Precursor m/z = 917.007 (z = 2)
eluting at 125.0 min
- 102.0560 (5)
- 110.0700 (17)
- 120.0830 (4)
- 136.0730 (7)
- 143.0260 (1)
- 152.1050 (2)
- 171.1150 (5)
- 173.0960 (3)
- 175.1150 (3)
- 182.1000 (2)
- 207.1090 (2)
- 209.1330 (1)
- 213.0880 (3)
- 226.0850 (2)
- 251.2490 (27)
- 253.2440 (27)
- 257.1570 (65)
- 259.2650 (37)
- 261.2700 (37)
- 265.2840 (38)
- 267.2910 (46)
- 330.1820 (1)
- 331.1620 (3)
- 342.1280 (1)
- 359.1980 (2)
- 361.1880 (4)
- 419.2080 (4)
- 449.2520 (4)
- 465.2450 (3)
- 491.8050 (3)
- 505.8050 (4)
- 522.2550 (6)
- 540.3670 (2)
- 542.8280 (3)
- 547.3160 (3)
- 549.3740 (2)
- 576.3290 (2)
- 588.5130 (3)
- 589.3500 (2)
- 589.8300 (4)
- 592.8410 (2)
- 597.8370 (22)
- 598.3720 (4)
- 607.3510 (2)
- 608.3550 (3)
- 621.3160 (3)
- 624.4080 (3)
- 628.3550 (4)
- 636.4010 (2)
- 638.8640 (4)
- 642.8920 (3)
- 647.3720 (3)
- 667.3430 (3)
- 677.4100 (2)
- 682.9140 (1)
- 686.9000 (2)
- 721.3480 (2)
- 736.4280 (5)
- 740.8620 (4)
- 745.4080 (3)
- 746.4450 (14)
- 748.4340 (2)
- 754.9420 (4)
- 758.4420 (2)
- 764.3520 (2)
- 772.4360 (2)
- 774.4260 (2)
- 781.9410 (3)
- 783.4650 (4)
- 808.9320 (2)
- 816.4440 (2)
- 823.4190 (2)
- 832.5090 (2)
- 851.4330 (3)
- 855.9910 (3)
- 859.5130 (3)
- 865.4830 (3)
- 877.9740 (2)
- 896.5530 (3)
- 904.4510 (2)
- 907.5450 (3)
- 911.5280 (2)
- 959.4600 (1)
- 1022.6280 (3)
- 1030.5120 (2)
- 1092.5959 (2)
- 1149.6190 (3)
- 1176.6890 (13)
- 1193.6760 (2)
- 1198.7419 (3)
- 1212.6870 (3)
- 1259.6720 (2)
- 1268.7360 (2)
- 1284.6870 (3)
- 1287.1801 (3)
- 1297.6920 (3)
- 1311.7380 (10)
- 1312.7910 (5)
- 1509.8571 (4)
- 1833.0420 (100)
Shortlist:
1. (+304.21)-IVHELNTTVPTASF (confidence 0.50)
2. something unlisted (confidence 0.50)
Marked peaks: 102.0560 -> immonium E; 110.0700 -> immonium H; 120.0830 -> immonium F; 522.2550 -> y5; 547.3160 -> b7-18^2; 597.8370 -> b8-18^2; 621.3160 -> y6; 647.3720 -> b9-18^2; 781.9410 -> b12-18^2; 783.4650 -> b4; 823.4190 -> y8; 896.5530 -> b5; 1212.6870 -> b8; 1509.8571 -> b11

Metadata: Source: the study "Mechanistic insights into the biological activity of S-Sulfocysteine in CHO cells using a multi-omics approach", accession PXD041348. The material is from Cricetulus griseus. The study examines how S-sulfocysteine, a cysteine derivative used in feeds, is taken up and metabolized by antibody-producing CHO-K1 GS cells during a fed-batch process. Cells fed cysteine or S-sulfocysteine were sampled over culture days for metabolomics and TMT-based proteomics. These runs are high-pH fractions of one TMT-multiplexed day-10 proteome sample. Recorded for this sample: run type: fraction series; strain: CHO-K1 GS; material: cells; extract: tryptic peptides, high pH reversed-phase fraction; fraction: fraction 3. The peptides result from digestion with trypsin. Instrument of acquisition: timsTOF Pro.